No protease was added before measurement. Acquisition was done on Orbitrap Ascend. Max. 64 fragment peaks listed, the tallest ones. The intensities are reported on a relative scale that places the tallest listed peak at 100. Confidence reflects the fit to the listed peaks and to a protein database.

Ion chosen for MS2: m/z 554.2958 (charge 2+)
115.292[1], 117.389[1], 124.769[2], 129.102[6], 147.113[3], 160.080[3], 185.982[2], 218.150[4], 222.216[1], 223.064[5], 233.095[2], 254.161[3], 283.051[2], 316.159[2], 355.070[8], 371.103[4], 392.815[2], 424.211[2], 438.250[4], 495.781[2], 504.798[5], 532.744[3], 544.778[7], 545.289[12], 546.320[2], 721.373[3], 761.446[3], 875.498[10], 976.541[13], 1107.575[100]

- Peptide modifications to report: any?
  No, there is none to report.

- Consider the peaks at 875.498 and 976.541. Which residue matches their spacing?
  Subtraction gives 101.043, which matches the residue mass of threonine (T) (101.048).

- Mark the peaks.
  y1-H2O 129.10
y1 147.11
y2 218.15
b2 233.10
y8^2 438.25
precursor-H2O^2 545.29
y5 546.32
y7 761.45
y8 875.50
y9 976.54
precursor 1107.58

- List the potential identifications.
  MTNSKQSIAK
ID confidence: 99%
Alternative assignments: n/a

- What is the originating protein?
  Vinculin (VCL, P18206), residues 377 to 386.